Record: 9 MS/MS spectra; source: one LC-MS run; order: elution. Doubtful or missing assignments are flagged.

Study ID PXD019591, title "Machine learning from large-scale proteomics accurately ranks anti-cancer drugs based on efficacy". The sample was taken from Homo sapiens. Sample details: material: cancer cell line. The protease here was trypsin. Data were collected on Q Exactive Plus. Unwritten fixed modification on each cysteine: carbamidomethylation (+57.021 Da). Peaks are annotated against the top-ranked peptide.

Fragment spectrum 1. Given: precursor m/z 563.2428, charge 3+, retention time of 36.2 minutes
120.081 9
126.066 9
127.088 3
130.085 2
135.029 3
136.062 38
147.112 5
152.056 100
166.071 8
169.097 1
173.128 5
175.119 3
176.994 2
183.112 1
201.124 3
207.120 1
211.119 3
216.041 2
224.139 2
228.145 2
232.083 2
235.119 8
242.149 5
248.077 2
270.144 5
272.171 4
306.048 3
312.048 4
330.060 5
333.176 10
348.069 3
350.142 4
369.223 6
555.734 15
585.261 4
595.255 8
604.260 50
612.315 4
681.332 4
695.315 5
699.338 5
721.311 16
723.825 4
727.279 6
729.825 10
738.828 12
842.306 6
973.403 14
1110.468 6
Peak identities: {"175.119": "y1", "272.171": "y2", "369.223": "y3", "727.279": "y5", "842.306": "y6", "228.145": "b2", "699.338": "b7", "211.119": "b2-NH3", "681.332": "b7-H2O", "120.081": "imm. F", "216.041": "imm. Y(ph)"}
Ranked matches:
* ARPATDSFDDY(ph)PPR	highly likely

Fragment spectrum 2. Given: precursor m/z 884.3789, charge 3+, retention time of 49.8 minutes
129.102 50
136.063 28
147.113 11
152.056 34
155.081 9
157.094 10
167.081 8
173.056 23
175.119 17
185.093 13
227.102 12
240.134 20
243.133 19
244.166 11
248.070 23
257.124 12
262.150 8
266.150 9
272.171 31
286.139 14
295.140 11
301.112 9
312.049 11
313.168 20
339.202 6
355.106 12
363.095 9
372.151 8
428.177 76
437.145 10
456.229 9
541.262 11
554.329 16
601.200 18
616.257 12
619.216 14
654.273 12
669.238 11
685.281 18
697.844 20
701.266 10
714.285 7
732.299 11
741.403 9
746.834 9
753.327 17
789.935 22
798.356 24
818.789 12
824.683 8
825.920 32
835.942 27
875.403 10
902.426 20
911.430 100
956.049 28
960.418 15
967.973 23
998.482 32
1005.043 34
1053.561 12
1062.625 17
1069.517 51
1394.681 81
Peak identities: {"175.119": "y1", "262.150": "y2", "456.229": "y4", "616.257": "y5", "746.834": "y13^2", "960.418": "y17^2", "248.070": "b2", "363.095": "b3", "619.216": "b6", "732.299": "b7", "685.281": "y6-H3PO4", "798.356": "y7-H3PO4", "998.482": "y9-H3PO4", "1069.517": "y10-H3PO4", "1394.681": "y13-H3PO4", "697.844": "y13-H3PO4^2", "911.430": "y17-H3PO4^2", "967.973": "y18-H3PO4^2", "601.200": "b6-H2O", "714.285": "b7-H2O", "257.124": "int(GQA)", "301.112": "int(DGQ)", "372.151": "int(DGQA)", "428.177": "int(PSQD)", "654.273": "int(PSQDPE)"}
Ranked matches:
* SCDGQALPSQDPEVALSLS(ph)CGHSR	highly likely

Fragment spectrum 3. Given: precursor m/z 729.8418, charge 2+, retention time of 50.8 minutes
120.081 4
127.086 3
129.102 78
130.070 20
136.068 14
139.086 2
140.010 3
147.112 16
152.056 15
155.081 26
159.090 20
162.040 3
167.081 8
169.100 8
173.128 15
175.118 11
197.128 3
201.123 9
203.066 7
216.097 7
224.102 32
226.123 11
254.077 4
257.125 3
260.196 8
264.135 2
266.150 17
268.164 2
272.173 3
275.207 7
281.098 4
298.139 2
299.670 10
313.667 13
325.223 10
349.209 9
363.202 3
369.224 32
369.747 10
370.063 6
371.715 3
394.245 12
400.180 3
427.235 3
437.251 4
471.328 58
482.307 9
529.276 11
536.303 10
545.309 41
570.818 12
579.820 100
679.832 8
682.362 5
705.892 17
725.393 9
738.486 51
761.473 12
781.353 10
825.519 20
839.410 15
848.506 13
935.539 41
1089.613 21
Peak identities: {"147.112": "y1", "260.196": "y2", "761.473": "y7", "848.506": "y8", "935.539": "y9", "1089.613": "y11", "545.309": "y11^2", "203.066": "b2", "370.063": "b3", "129.102": "y1-H2O", "536.303": "y11-H2O^2", "579.820": "y12-H3PO4^2"}
Ranked matches:
* DSS(ph)PGSSSTSLLIK	almost certain

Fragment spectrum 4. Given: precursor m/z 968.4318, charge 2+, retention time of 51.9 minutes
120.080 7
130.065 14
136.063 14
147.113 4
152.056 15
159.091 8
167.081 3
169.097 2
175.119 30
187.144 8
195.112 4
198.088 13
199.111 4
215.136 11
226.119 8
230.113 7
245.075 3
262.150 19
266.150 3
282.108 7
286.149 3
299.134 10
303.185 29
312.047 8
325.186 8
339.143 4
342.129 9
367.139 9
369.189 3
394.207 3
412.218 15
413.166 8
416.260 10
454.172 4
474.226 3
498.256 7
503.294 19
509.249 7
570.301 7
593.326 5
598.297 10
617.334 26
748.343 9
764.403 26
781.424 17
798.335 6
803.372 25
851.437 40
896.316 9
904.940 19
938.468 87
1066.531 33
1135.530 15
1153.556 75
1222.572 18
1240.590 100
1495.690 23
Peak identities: {"175.119": "y1", "416.260": "y3", "503.294": "y4", "617.334": "y5", "764.403": "y6", "851.437": "y7", "938.468": "y8", "1066.531": "y9", "1153.556": "y10", "1240.590": "y11", "215.136": "b2", "286.149": "y2-NH3", "1222.572": "y11-H2O", "1495.690": "y13-H3PO4", "748.343": "y13-H3PO4^2", "325.186": "b3-H2O", "412.218": "b4-H3PO4", "598.297": "b5-H3PO4", "187.144": "a2", "230.113": "int(TQ)", "120.080": "imm. F", "159.091": "imm. W"}
Ranked matches:
* LTQS(ph)WSSQSSFNSLQR	almost certain

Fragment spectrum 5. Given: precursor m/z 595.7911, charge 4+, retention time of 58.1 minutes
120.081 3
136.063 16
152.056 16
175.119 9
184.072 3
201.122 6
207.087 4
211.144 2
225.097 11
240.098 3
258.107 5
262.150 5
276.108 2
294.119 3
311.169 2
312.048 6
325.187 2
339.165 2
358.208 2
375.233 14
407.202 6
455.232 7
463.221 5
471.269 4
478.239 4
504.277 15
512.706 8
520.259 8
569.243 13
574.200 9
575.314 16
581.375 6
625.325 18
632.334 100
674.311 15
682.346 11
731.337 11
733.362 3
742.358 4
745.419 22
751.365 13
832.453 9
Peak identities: {"175.119": "y1", "262.150": "y2", "375.233": "y3", "504.277": "y4", "575.314": "y5", "632.334": "y6", "745.419": "y7", "832.453": "y8", "225.097": "b2", "512.706": "b8^2", "569.243": "b9^2", "674.311": "b11^2", "731.337": "b12^2", "358.208": "y3-NH3", "207.087": "b2-H2O", "294.119": "b3-H3PO4", "407.202": "b4-H3PO4", "574.200": "b5-H3PO4", "520.259": "b9-H3PO4^2", "625.325": "b11-H3PO4^2", "682.346": "b12-H3PO4^2", "201.122": "int(SL)", "211.144": "int(LP)", "240.098": "int(GAE-H2O)", "258.107": "int(GAE)", "325.187": "int(PLN)"}
Ranked matches:
* HSS(ph)IS(ph)PVRLPLNSSLGAELSR	highly likely
* HS(ph)SIS(ph)PVRLPLNSSLGAELSR	less likely

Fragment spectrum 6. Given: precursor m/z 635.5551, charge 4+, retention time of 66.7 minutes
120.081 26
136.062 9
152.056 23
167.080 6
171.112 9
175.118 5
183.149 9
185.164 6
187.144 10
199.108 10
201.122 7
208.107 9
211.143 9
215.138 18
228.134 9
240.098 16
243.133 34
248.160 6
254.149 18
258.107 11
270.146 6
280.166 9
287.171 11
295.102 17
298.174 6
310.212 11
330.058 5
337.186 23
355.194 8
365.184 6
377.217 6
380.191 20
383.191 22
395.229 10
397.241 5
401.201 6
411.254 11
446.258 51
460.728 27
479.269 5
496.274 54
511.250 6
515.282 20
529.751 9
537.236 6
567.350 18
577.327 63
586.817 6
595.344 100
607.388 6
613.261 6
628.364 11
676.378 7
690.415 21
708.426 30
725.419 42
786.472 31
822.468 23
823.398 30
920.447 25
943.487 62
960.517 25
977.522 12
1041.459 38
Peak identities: {"248.160": "y2", "446.258": "y4", "613.261": "y5", "823.398": "y7", "920.447": "y8", "460.728": "y8^2", "199.108": "b2", "383.191": "b4", "496.274": "b5", "595.344": "b6", "708.426": "b7", "515.282": "y5-H3PO4", "628.364": "y6-H3PO4", "725.419": "y7-H3PO4", "822.468": "y8-H3PO4", "365.184": "b4-H2O", "577.327": "b6-H2O", "690.415": "b7-H2O", "977.522": "b10-H2O", "171.112": "a2", "355.194": "a4", "567.350": "a6", "183.149": "int(PL-CO)", "187.144": "int(TI-CO)", "211.143": "int(PL)", "215.138": "int(TI)", "240.098": "int(EQ-H2O)", "243.133": "int(LE)", "258.107": "int(EQ)", "280.166": "int(SPL-H2O)", "298.174": "int(SPL)", "310.212": "int(PLV)", "395.229": "int(PSPL)", "397.241": "int(SPLV)", "401.201": "int(LEGT)"}
Ranked matches:
* TPSPLVLEGTIEQSS(ph)PPLS(ph)PTTK	more likely than not
* TPSPLVLEGTIEQS(ph)SPPLS(ph)PTTK	less likely
* TPSPLVLEGT(ph)IEQSSPPLS(ph)PTTK	less likely

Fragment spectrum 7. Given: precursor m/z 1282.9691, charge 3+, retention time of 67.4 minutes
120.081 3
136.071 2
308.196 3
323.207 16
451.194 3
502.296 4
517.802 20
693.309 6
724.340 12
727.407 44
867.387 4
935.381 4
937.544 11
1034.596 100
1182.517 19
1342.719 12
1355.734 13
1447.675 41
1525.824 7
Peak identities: {"502.296": "y5", "727.407": "y8", "937.544": "y10", "1034.596": "y11", "517.802": "y11^2", "1355.734": "y14", "1525.824": "y16", "867.387": "b8", "1342.719": "y27-H3PO4^2", "308.196": "int(PPL)", "323.207": "int(PPK)", "120.081": "imm. F"}
Ranked matches:
* FTSSQTQSPTPPKPPS(ph)PSFELGLSSFPPLPGAAGNLK	less likely
* FTSSQTQSPTPPKPPSPS(ph)FELGLSSFPPLPGAAGNLK	less likely
* FTSSQTQSPT(ph)PPKPPSPSFELGLSSFPPLPGAAGNLK	less likely

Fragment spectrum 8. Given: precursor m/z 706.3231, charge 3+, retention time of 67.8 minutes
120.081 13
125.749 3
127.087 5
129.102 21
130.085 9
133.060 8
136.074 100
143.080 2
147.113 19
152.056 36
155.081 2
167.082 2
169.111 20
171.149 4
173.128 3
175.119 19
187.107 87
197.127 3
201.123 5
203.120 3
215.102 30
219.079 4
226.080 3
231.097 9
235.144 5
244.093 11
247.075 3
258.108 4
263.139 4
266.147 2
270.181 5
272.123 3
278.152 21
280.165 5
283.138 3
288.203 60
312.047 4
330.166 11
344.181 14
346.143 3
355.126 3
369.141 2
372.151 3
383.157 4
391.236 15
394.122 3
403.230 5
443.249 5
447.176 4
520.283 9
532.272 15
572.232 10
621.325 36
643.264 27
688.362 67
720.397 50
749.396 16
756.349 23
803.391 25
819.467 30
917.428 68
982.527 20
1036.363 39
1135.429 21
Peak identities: {"147.113": "y1", "278.152": "y2", "391.236": "y3", "520.283": "y4", "621.325": "y5", "720.397": "y6", "819.467": "y7", "982.527": "y8", "215.102": "b2", "1036.363": "b8", "1135.429": "b9", "129.102": "y1-H2O", "130.085": "y1-NH3", "187.107": "a2", "173.128": "int(VT-CO)", "201.123": "int(VT)", "231.097": "int(TE)", "235.144": "int(YV-CO)", "263.139": "int(YV)", "330.166": "int(VTE)", "344.181": "int(TEL)", "443.249": "int(VTEL)", "136.074": "imm. Y"}
Ranked matches:
* DVY(ph)DDGKYVYVVTELMK	about even
* DVYDDGKY(ph)VYVVTELMK	less likely

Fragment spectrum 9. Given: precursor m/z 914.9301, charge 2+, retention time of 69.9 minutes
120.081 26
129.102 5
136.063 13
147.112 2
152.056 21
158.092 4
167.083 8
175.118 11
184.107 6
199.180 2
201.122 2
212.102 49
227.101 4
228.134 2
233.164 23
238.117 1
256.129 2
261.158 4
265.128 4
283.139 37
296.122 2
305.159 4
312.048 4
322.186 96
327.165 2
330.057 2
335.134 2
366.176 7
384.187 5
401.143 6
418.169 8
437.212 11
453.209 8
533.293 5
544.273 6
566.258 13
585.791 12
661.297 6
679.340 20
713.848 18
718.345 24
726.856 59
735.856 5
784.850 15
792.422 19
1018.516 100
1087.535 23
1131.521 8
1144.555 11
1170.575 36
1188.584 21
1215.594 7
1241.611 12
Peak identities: {"175.118": "y1", "322.186": "y2", "437.212": "y3", "566.258": "y4", "679.340": "y5", "792.422": "y6", "1018.516": "y8", "784.850": "y13^2", "261.158": "b2", "158.092": "y1-NH3", "305.159": "y2-NH3", "1087.535": "y9-H3PO4", "544.273": "y9-H3PO4^2", "1188.584": "y10-H3PO4", "735.856": "y13-H3PO4^2", "233.164": "a2", "184.107": "int(PN-CO)", "212.102": "int(PN)", "227.101": "int(PE)", "283.139": "int(PNA)", "384.187": "int(PNAT)", "120.081": "imm. F"}
Ranked matches:
* LFPNATS(ph)PELLEDFR	almost certain